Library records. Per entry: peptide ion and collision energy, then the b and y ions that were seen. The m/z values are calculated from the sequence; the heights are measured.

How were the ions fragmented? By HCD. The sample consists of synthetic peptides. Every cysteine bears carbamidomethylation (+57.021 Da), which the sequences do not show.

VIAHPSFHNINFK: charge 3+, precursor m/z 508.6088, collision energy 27
147.113	72	y1
213.160	326	b2
284.197	37	b3
294.181	51	y2
303.174	10	b6++
386.709	87	y6++
408.224	66	y3
421.256	68	b4
445.238	300	b8++
460.243	35	y7++
502.259	84	b9++
503.759	26	y8++
521.308	58	y4
552.285	842	y9++
558.801	37	b10++
605.341	15	b6
615.823	89	b11++
620.815	282	y10++
635.351	160	y5
656.333	999	y11++
689.357	25	b12++
712.875	446	y12++
752.409	46	b7
772.410	64	y6
919.478	40	y7
1006.510	53	y8
1103.563	539	y9

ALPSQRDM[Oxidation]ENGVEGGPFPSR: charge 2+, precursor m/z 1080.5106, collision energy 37
175.119	331	y1
359.204	416	y3
603.325	132	y5
653.373	141	b6
660.346	192	y6
717.368	999	y7
768.400	481	b7
846.410	267	y8
945.479	120	y9
1002.500	340	y10
1116.543	308	y11
1245.586	205	y12
1443.653	282	b13

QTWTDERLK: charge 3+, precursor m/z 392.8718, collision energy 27
147.113	213	y1
208.653	52	y3++
230.114	39	b2
260.197	52	y2
273.174	975	y4++
330.687	269	y5++
381.211	999	y6++
416.298	108	y3
459.209	13	b7++
474.251	412	y7++
515.751	127	b8++
524.775	80	y8++
545.341	375	y4
660.367	383	y5
761.415	365	y6
947.495	15	y7

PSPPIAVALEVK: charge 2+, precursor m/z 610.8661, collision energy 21
147.113	8	y1
185.092	52	b2
246.181	13	y2
470.297	6	y9++
518.824	999	y10++
559.345	7	y5
562.340	37	y11++
662.387	8	b7
939.587	33	y9
1036.640	51	y10
1123.672	6	y11

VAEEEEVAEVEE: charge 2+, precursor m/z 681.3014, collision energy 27
148.060	861	y1
171.113	145	b2
277.103	800	y2
300.155	248	b3
376.171	179	y3
429.198	325	b4
505.214	72	y4
558.241	182	b5
576.251	109	y5
687.283	601	b6
786.352	589	b7
857.389	569	b8
986.431	999	b9
1085.500	176	b10

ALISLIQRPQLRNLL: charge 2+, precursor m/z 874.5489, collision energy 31
132.102	50	y1
185.128	300	b2
298.213	177	b3
385.245	239	b4
498.329	270	b5
515.330	95	y4
611.413	128	b6
628.414	64	y5
682.430	114	y11++
695.438	534	b12++
725.946	81	y12++
752.460	241	b13++
782.488	63	y13++
809.002	267	b14++
853.525	999	y7
895.572	435	b8
992.625	171	b9
1120.684	401	b10
1233.768	383	b11

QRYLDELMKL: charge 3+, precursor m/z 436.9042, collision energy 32
132.102	999	y1
260.197	855	y2
285.167	438	b2
391.237	486	y3
448.230	462	b3
676.341	558	b5

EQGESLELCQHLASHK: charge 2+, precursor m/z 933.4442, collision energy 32
258.108	271	b2
284.172	232	y2
371.204	385	y3
442.241	471	y4
692.384	492	y6
711.862	181	y12++
804.894	289	y14++
820.442	198	y7
860.391	188	b15++
980.473	673	y8
1093.557	999	y9
1222.600	741	y10
1335.684	212	y11
1422.716	522	y12
1608.780	189	y14

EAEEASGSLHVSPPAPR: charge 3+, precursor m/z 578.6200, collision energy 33
175.119	34	y1
201.087	207	b2
269.161	64	y5++
272.172	72	y2
330.130	103	b3
343.209	12	y3
430.741	310	y8++
440.262	141	y4
459.172	6	b4
487.283	42	y9++
530.799	55	y10++
537.314	692	y5
559.309	201	y11++
602.825	484	y12++
624.346	999	y6
638.344	396	y13++
702.865	183	y14++
723.415	611	y7
767.386	112	y15++
802.905	17	y16++
860.474	321	y8
973.558	53	y9
1060.590	19	y10
1117.611	31	y11
1204.643	24	y12

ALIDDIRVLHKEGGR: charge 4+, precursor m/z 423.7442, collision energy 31
175.119	21	y1
185.128	117	b2
232.140	5	y2
273.653	116	y5++
289.162	106	y3
298.213	4	b3
342.183	85	y6++
351.209	2	y9+++
382.893	10	b10+++
388.904	359	y10+++
398.725	11	y7++
413.239	5	b4
418.204	278	y4
427.246	110	y11+++
448.259	9	y8++
465.588	234	y12+++
503.283	999	y13+++
505.306	3	b9++
506.619	6	b14+++
526.310	31	y9++
540.978	89	y14+++
546.299	227	y5
582.852	270	y10++
640.365	142	y11++
683.358	43	y6
697.879	446	y12++
754.421	47	y13++
796.442	7	y7
895.511	5	y8
896.520	3	b8

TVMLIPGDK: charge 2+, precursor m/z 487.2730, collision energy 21
147.113	2	y1
201.123	470	b2
319.161	2	y3
332.164	77	b3
387.215	146	y7++
416.214	206	y4
436.749	21	y8++
445.248	52	b4
529.298	126	y5
558.332	19	b5
642.382	181	y6
773.423	999	y7
872.491	9	y8

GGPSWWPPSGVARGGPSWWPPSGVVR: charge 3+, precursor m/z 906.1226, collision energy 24
175.119	7	y1
212.103	5	b3
299.135	19	b4
356.211	16	y7++
485.214	76	b5
671.294	154	b6
711.415	63	y7
768.346	9	b7
804.923	7	y15++
817.397	6	b17++
854.458	10	y16++
910.437	9	b18++
975.011	81	y19++
1003.476	16	b19++
1023.537	999	y20++
1108.521	11	b11
1116.577	250	y21++
1209.616	31	y22++
1253.132	12	y23++

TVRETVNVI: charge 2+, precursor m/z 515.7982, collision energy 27
132.102	346	y1
201.123	133	b2
231.170	150	y2
400.717	165	b7++
450.251	149	b8++
587.315	76	b5
686.383	239	b6
800.426	999	b7
899.495	353	b8

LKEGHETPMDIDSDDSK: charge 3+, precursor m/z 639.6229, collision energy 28
147.113	226	y1
234.145	460	y2
242.186	172	b2
347.680	90	b6++
349.172	79	y3
398.203	310	b7++
446.730	88	b8++
464.199	52	y4
512.250	267	b9++
551.231	340	y5
561.735	848	y10++
565.309	65	b5
569.763	620	b10++
612.258	184	y11++
626.306	216	b11++
666.258	793	y6
694.352	170	b6
745.309	61	y13++
779.342	375	y7
795.400	548	b7
838.341	352	y15++
842.362	156	b15++
894.369	999	y8
902.389	187	y16++
1025.409	214	y9
1122.462	322	y10
1138.520	205	b10